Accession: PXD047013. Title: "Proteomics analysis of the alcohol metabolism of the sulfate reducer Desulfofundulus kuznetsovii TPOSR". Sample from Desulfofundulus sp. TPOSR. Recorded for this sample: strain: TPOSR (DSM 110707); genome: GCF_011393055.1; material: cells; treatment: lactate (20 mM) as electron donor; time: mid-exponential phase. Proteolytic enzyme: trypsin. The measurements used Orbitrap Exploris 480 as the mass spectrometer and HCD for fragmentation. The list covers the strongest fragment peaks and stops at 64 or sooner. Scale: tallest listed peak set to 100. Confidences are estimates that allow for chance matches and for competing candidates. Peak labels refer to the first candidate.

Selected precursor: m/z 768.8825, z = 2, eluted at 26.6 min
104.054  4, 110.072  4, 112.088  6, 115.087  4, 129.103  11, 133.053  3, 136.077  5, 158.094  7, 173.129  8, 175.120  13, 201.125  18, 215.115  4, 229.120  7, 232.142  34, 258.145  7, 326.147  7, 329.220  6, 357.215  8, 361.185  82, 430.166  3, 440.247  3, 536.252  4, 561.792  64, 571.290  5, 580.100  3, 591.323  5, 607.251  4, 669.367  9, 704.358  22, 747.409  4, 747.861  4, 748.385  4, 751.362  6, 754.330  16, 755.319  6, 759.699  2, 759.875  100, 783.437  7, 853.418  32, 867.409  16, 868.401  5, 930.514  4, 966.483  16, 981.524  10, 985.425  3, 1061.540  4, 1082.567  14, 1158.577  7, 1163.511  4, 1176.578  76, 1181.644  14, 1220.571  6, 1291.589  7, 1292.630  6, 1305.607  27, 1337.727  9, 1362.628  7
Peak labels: 175.120 y1+ +R, 232.142 y2+ +G, 361.185 y3+ +E, 607.251 y5+ +MD, 754.330 y6+ +F, 867.409 y7+ +I, 966.483 y8+ +V, 561.792 y9++ +R, 704.358 y12++ +VAD, 229.120 b2+ +EV, 571.290 b5+ +ADR, 783.437 b7+ +VI, 930.514 b8+ +F, 1061.540 b9+ +M, 1176.578 b10+ +D, 1305.607 b11+ +E, 1362.628 b12+ +G, 158.094 y1-NH3+, 215.115 y2-NH3+, 1220.571 y10-NH3+, 1158.577 b10-H2O+, 201.125 a2+, 759.875 precursor-H2O++, 104.054 imm(M), 112.088 imm(R-NH3)
Putative IDs:
#1 EVADRVIFMDEGR - near certain
Modified residues: none
Formula: C65H105N19O22S
Mass error: +6.6 ppm
Share of listed intensity explained: 72%
Bonds covered: 11 of 12
Observed mass: 1535.750 Da
Residues whose order the peaks leave open: A3-D4